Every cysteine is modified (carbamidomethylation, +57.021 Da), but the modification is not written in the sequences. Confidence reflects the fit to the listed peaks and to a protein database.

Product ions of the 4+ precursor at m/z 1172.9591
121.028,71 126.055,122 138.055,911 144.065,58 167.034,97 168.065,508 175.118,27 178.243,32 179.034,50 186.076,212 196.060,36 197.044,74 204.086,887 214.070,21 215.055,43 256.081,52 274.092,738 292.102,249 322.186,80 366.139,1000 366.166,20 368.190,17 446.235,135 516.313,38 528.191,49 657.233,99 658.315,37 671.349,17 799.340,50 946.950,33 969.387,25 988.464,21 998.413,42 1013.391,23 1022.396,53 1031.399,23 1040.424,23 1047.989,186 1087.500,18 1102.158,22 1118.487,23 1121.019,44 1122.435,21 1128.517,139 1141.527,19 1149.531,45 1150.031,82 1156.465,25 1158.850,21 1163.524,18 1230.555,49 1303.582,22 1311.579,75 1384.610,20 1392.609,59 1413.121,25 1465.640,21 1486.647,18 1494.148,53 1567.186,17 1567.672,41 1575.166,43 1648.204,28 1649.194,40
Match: none found

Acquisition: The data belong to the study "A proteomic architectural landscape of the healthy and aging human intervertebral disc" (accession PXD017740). Taxonomy: Homo sapiens. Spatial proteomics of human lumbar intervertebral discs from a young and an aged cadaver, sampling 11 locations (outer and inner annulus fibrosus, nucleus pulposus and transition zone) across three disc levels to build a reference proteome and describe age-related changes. Experimental condition: material: intervertebral disc; extract: 4M guanidine hydrochloride extract, tryptic peptides; fraction: high pH reversed-phase fraction 2. Proteolysis: trypsin. Data were collected with HCD fragmentation on Orbitrap Fusion Lumos.